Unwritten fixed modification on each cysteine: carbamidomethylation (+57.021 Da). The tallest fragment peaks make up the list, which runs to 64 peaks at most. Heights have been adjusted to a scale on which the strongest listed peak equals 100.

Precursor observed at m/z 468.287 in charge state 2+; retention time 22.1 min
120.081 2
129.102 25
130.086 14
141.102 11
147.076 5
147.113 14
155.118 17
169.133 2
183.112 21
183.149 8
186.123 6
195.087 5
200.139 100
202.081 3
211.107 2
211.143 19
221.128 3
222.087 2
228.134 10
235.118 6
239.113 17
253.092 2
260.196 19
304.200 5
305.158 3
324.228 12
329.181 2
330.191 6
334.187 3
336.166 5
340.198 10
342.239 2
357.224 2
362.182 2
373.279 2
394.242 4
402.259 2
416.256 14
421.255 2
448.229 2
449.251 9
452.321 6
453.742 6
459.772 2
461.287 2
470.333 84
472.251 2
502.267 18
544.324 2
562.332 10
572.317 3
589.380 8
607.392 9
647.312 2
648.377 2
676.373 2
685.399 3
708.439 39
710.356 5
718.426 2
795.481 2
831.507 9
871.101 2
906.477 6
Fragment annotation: 129.102 y1-18 | 130.086 y1-17 | 147.113 y1 | 183.149 internal PL-28 | 200.139 a2 | 211.107 b2-17 | 211.143 internal PL | 228.134 b2 | 235.118 internal HP | 239.113 internal TH | 260.196 y2 | 304.200 y5^2 | 324.228 internal PLL | 329.181 b3 | 336.166 internal THP | 373.279 y3 | 402.259 y7-18^2 | 448.229 b4-18 | 449.251 internal ITHP | 452.321 y4-18 | 459.772 precursor-17^2 | 461.287 internal HPLL | 470.333 y4 | 607.392 y5 | 648.377 a6 | 676.373 b6 | 708.439 y6
Top hit: NITHPLLK (confidence 99%)
Share of listed intensity explained: 67%
Cleavages seen: 6 of 7
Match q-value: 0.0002
Protein's organism: Saccharomyces cerevisiae
Residues whose order the peaks leave open: N1-I2

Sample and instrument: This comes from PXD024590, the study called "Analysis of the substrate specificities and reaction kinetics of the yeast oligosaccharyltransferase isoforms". The sample material stems from Saccharomyces cerevisiae. Experimental condition: strain: BY4742 derivative; material: purified oligosaccharyltransferase complex; genotype: OST3 complex only (ost6 deletion, OST3 overexpression, OST4-1D4 tag); extract: tryptic peptides, EndoH deglycosylated. The protease used was trypsin. Instrument used: Q Exactive. Fragmentation used: HCD.